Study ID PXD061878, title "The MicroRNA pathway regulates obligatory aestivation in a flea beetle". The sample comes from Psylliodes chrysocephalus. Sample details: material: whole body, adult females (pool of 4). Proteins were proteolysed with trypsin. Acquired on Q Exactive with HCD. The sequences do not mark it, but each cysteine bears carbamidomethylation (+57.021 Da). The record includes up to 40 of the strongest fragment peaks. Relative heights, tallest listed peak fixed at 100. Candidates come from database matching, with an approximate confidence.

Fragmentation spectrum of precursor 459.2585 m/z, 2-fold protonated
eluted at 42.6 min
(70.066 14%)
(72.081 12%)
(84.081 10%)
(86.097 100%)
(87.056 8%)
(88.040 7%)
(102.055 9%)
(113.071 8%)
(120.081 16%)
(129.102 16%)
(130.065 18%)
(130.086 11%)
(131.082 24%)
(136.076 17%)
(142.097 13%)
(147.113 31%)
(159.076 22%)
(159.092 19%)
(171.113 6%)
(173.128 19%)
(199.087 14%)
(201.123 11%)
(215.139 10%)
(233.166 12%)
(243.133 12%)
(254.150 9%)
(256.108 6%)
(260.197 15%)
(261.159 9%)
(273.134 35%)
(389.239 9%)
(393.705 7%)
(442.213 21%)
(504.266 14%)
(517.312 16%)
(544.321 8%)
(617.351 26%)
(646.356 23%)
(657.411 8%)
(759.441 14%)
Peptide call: ASLEAWLK (99%)
Modifications: none
Calculated monoisotopic mass: 916.5018 Da
Intensity explained: 56%
Backbone bonds with an ion: 5 of 7
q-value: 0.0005
Protein match: N-acetylneuraminate lyase (PSYICH_LOCUS182, A0A9P0CFJ9)
Protein positions: 62-69
Order taken from the database: A1-S2, A5-W6
What each peak is: 84.081 = imm K-NH3, 86.097 = imm L/I, 102.055 = imm E, 129.102 = y1-H2O, 130.086 = y1-NH3, 131.082 = a2, 147.113 = y1, 159.076 = b2, 159.092 = imm W, 173.128 = internal-SL-CO, 201.123 = internal-SL, 215.139 = internal-LE-CO, 243.133 = internal-LE, 254.150 = b3-H2O, 260.197 = y2, 517.312 = y4, 646.356 = y5, 759.441 = y6